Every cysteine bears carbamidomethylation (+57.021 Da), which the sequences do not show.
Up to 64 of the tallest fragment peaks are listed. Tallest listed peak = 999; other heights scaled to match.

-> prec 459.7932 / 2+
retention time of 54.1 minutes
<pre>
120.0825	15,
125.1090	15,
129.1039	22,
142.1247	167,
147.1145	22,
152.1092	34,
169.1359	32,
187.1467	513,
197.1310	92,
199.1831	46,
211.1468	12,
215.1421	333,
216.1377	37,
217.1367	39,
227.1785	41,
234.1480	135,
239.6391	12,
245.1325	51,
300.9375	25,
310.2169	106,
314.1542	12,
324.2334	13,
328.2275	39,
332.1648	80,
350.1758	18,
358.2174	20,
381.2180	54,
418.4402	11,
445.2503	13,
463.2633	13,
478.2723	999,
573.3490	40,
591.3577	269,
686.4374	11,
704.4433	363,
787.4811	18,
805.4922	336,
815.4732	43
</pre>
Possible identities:
#1 ITILPFSK (0.99)
Modifications: none; Error: +14.4 ppm; Bond coverage: 7 of 7; From protein: UDP-N-acetylmuramate--L-alanine ligase (murC, A0AAW9K8G0); Protein positions: 51-58; Taxon: Carnobacterium maltaromaticum; Precursor neutral mass: 917.572 Da; Stretches of unproven order: none
Peaks accounted for: 120.0825: immonium F, 129.1039: y1-H2O, 147.1145: y1, 187.1467: a2, 197.1310: b2-H2O, 199.1831: int. IL-CO, 211.1468: int. LP, 215.1421: b2, 216.1377: y2-H2O, 217.1367: int. PF-CO, 227.1785: int. IL, 234.1480: y2, 239.6391: y4++, 245.1325: int. PF, 310.2169: b3-H2O, 314.1542: int. PFS-H2O, 324.2334: int. ILP, 328.2275: b3, 332.1648: int. PFS, 358.2174: int. LPF, 381.2180: y3, 445.2503: int. LPFS, 478.2723: y4, 573.3490: y5-H2O, 591.3577: y5, 686.4374: y6-H2O, 704.4433: y6, 787.4811: y7-H2O, 805.4922: y7

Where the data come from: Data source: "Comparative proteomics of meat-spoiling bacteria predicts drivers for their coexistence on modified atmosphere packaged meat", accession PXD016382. Digestion was done with trypsin. Spectra were acquired by HCD fragmentation; the instrument was Q Exactive HF-X.